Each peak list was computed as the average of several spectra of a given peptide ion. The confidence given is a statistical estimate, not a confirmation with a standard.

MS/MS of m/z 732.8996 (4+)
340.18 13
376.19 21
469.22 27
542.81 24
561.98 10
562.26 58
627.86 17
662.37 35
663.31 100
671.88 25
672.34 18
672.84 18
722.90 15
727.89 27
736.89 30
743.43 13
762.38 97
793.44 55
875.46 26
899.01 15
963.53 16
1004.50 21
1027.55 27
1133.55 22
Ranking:
#1 IVVVHHVSNVLGSMLPIEEIVTWSNR [90%]
Cleavages seen: 11 of 25 | Order taken from the database: I1-V10, L11-G12, S13-M14, P16-I17, S24-R26
Peak identities: y3 +SNR (376.19) | y4 +W (562.26) | y5 +T (663.31) | y6 +V (762.38) | y7 +I (875.46) | y8 +E (1004.50) | y9 +E (1133.55) | y11++ +PI (672.34) | b10++ (542.81) | b12++ +LG (627.86) | b14++ +SM (736.89) | b15++ +L (793.44) | b19++ (1027.55) | b13-H2O++ (662.37) | b14-H2O++ (727.89) | int(PIE) (340.18) | int(PIEE) (469.22) | y11++ isotope (672.84)

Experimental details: This one is from Zea mays. The technique used to fragment the peptides was CID.